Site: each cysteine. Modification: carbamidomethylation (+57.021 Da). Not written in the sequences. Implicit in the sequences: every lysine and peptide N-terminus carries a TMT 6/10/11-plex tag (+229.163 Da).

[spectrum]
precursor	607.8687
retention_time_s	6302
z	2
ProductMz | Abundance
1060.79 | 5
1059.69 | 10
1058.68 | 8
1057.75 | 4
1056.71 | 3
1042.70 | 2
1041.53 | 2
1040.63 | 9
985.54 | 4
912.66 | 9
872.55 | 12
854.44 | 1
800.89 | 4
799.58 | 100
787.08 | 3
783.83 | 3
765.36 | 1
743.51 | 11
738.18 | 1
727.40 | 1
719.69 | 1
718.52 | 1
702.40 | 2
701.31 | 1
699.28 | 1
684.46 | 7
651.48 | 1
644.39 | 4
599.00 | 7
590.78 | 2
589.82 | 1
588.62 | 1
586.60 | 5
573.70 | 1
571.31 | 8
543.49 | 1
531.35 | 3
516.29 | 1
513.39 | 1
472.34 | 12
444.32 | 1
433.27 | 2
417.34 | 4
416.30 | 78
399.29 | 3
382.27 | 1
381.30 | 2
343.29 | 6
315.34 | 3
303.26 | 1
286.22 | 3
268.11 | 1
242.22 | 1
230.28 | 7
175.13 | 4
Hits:
* LEVLDIQR	confident, 99%
Modifications: only the fixed ones
Monoisotopic mass: 1213.7233 Da
Matched intensity: 77%
Bond coverage: 7 of 7
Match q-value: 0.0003
From protein: Uncharacterized protein (PAPYR_690, A0ABQ8UW39)
Organism: Paratrimastix pyriformis
Peak annotations: 799.58 [b5]; 416.30 [y3]; 472.34 [b2]; 872.55 [y7]; 743.51 [y6]; 912.66 [b6]; 1040.63 [b7]; 571.31 [b3]; 599.00 [prec-H2O 2+]; 684.46 [b4]; 343.29 [b1]; 644.39 [y5]; 417.34 [y3 iso1]; 175.13 [y1]; 531.35 [y4]; 286.22 [y2-NH3]; 315.34 [a1]; 399.29 [y3-NH3]; 1041.53 [b7 iso1]; 303.26 [y2]

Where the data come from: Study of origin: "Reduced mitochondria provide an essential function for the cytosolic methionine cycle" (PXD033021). Sample: Paratrimastix pyriformis. Sample details: material: cells; tmt channels: differential centrifugation subcellular fractions (LOPIT). The sample was digested using trypsin. The fragmentation method was CID, and the measurements were made on Orbitrap Fusion. The fragment scans are low resolution (about ±0.5 m/z).